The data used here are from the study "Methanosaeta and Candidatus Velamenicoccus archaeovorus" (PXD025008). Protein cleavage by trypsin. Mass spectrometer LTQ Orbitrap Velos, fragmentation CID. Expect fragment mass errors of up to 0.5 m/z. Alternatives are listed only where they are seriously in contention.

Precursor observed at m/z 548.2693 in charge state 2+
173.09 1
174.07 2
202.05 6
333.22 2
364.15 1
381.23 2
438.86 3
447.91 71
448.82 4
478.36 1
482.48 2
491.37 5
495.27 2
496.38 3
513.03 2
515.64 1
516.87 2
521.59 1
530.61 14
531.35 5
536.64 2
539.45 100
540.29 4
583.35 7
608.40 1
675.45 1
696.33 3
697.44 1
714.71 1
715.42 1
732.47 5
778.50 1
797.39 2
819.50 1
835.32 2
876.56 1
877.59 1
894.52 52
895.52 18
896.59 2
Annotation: 381.23 y3, 696.33 y6, 894.52 y8, 447.91 y8(2+), 491.37 y9(2+), 202.05 b2, 438.86 y8-H2O(2+), 174.07 a2, 539.45 prec-H2O(2+), 697.44 y6 M+1, 895.52 y8 M+1
Top hit: NSPTLSDYAK
Conf.: near certain, 99%
Mods: none; Observed mass: 1094.524 Da